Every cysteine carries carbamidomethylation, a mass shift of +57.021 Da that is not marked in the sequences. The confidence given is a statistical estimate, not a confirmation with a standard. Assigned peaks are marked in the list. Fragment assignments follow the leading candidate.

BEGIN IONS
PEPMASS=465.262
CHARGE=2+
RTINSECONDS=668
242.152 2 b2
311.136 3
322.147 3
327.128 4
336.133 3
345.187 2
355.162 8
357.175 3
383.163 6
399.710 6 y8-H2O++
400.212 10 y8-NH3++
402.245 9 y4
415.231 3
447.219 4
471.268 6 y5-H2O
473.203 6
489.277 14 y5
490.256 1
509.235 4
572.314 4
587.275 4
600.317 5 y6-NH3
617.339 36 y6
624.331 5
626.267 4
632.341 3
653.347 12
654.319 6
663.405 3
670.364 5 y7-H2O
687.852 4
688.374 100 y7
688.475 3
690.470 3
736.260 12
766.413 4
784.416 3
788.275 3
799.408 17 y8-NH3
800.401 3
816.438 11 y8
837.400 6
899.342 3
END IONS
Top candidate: LQAQSGVAR 0.99
Modifications: none
Chemical formula: C38H68N14O13
Matched intensity: 62%
Cleavages seen: 5 of 8
Protein's organism: Flavobacterium johnsoniae
Measured neutral mass: 928.509 Da
Residues the ladder does not order: G6-R9

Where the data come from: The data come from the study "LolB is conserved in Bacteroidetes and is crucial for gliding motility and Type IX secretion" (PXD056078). Species of origin: Flavobacterium johnsoniae. enzyme=trypsin. The data come from timsTOF Pro.